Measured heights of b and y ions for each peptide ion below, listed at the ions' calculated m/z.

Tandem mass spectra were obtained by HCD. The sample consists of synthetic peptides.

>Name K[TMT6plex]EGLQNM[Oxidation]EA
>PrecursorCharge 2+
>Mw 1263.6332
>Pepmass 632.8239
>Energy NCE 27
# m/z,Int.,annotation
366.13,34,y3
393.24,10,b5++
450.26,17,b6++
480.18,41,y4
487.31,29,b2
523.78,100,b7++
544.33,13,b3
588.30,53,b8++
608.23,12,y5
657.41,52,b4
785.47,100,b5
899.51,26,b6
1046.55,13,b7

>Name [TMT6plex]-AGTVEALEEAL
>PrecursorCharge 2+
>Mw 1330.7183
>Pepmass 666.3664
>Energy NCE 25
# m/z,Int.,annotation
132.10,10,y1
203.14,20,y2
332.18,6,y3
461.22,4,y4
558.34,11,b4
687.39,33,b5
758.42,100,b6
871.51,78,b7
1000.55,38,b8
1129.59,26,b9
1200.63,5,b10

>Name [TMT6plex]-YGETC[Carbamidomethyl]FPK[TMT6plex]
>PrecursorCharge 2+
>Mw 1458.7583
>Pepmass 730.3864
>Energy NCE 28
# m/z,Int.,annotation
376.28,11,y1
393.23,42,b1
450.26,11,b2
473.33,100,y2
579.30,39,b3
620.40,18,y3
680.35,14,b4
780.43,12,y4
840.38,20,b5
881.48,20,y5
987.44,26,b6
1010.52,4,y6
1067.54,19,y7

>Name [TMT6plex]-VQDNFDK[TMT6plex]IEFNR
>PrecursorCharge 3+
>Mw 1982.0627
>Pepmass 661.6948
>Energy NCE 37
# m/z,Int.,annotation
175.12,53,y1
289.16,7,y2
329.24,43,b1
436.23,40,y3
457.30,22,b2
518.31,100,y6++
565.27,17,y4
572.32,73,b3
575.82,7,y7++
649.36,8,y8++
653.36,52,b7++
678.36,13,y5
686.37,24,b4
706.38,73,y9++
709.91,21,b8++
763.89,12,y10++
774.43,49,b9++
827.92,33,y11++
833.44,8,b5
847.96,9,b10++
904.98,47,b11++
948.46,53,b6
1035.61,8,y6
1150.64,6,y7
1297.71,2,y8
1411.75,2,y9
1526.78,3,y10
1654.84,6,y11

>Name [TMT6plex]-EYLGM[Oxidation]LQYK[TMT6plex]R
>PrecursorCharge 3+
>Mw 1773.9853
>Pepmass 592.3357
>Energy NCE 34
# m/z,Int.,annotation
175.12,86,y1
266.69,8,y2++
348.22,14,y3++
359.21,67,b1
412.25,17,y4++
468.80,25,y5++
522.28,53,b2
627.37,8,y8++
635.36,28,b3
692.38,100,b4
695.44,8,y3
708.90,22,y9++
800.94,22,b9++
823.50,8,y4
839.42,36,b5

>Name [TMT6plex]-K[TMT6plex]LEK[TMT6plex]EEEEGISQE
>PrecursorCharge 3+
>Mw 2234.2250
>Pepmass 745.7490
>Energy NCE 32
# m/z,Int.,annotation
148.06,11,y1
276.12,12,y2
294.22,3,b1++
350.76,2,b2++
363.15,19,y3
415.28,6,b3++
587.43,4,b1
658.43,8,b5++
722.95,12,b6++
787.47,17,b7++
852.00,23,b8++
880.51,100,b9++
937.05,54,b10++
980.56,33,b11++
1044.59,6,b12++

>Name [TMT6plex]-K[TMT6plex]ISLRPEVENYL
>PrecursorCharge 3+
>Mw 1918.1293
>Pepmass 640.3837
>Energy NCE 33
# m/z,Int.,annotation
132.10,12,y1
294.22,5,b1++
295.17,19,y2
350.76,3,b2++
394.28,3,b3++
450.82,1,b4++
528.87,8,b5++
641.92,11,b7++
691.45,7,b8++
755.97,32,b9++
812.99,100,b10++
894.52,12,b11++

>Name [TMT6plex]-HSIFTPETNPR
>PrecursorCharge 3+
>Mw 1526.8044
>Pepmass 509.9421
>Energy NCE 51
# m/z,Int.,annotation
175.12,19,y1
184.12,20,b1++
227.63,11,b2++
272.17,27,y2
367.23,88,b1
386.21,5,y3
454.26,100,b2
487.26,31,y4
567.35,16,b3
616.30,21,y5
713.36,19,y6